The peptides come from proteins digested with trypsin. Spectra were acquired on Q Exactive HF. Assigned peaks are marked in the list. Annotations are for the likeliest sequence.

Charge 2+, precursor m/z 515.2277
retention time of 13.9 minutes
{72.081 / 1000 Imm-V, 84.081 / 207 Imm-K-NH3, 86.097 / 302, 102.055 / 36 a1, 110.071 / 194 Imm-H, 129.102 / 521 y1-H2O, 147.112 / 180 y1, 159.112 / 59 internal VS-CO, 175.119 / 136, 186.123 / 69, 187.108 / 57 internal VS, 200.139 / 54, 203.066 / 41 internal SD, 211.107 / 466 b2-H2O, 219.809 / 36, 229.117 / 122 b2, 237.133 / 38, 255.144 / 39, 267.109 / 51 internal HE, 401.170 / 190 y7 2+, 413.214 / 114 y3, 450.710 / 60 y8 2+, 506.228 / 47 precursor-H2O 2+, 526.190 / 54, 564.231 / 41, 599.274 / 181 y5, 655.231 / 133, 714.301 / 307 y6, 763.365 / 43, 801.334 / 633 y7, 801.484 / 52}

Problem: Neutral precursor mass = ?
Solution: With 1.00728 as the proton mass, (m/z − 1.00728) × 2 = 1028.441 Da.

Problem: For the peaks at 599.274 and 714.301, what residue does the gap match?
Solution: Gap: 115.027 | Match: aspartate (D) | Residue mass: 115.027

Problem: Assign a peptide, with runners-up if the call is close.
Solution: (ac)-SVSDADHEK [0.99]

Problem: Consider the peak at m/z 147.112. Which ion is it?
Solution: The signal at m/z 147.112 is annotated y1: the last residue (K), charge 1+.

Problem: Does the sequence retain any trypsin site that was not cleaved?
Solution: No, none.

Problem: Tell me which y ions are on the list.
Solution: y1, y3, y5, y6, y7 and y8.